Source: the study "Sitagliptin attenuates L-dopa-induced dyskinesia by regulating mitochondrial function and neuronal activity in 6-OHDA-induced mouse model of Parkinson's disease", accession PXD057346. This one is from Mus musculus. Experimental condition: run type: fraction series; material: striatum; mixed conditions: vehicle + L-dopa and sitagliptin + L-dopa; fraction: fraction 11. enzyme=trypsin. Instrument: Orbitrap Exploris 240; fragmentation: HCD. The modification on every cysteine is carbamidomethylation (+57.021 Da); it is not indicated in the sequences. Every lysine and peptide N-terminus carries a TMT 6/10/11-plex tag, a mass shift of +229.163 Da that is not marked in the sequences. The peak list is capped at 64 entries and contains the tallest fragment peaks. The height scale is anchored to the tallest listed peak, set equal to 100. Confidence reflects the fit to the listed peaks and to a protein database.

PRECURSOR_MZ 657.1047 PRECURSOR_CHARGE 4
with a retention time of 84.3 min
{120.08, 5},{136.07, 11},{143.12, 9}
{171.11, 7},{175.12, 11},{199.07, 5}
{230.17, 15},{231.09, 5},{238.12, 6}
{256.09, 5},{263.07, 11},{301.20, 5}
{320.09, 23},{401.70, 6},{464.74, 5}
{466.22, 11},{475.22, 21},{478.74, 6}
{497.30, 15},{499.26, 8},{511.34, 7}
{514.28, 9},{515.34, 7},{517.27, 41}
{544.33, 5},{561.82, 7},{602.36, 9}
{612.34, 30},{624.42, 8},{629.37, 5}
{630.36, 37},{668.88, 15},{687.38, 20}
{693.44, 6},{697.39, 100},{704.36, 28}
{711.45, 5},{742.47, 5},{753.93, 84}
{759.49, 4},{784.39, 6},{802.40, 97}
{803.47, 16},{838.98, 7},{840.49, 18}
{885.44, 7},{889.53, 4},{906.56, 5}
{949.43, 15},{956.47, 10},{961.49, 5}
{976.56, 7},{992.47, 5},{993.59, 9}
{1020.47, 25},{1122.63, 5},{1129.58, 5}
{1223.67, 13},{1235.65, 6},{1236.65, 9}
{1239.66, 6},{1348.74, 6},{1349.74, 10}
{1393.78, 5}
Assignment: EGTIGDM[Oxidation]AVLGITESFQVKR (prob. 99%)
Modified residues: oxidation on M7
Molecular formula: C109[13C]8H195N27[15N]2O36S
Error: -13.4 ppm
Share of listed intensity explained: 76%
Backbone bonds with an ion: 15 of 19
Organism: Mus musculus
Order taken from the database: E1-T3, Q17-K19
Labelled peaks: 175.12 is y_1 +R; 759.49 is y_4 +QVK; 906.56 is y_5 +F; 993.59 is y_6 +S; 497.30 is y_6++; 1122.63 is y_7 +E; 561.82 is y_7++; 1223.67 is y_8 +T; 612.34 is y_8++; 668.88 is y_9++ +I; 1393.78 is y_10 +G; 697.39 is y_10++; 753.93 is y_11++ +L; 803.47 is y_12++ +V; 838.98 is y_13++ +A; 517.27 is b_3 +EGT; 630.36 is b_4 +I; 687.38 is b_5 +G; 802.40 is b_6 +D; 949.43 is b_7 +M[Oxidation]; 1020.47 is b_8 +A; 515.34 is y_2-NH3; 742.47 is y_4-NH3; 889.53 is y_5-NH3; 976.56 is y_6-NH3; 499.26 is b_3-H2O; 784.39 is b_6-H2O; 885.44 is b_7-CH4SO; 956.47 is b_8-CH4SO; 602.36 is a_4; 992.47 is a_8; 143.12 is internal-IG-CO; 171.11 is internal-IG; 231.09 is internal-TE; 263.07 is internal-DM[Oxidation]; 320.09 is internal-GDM[Oxidation]; 120.08 is imm(F); 230.17 is tag ion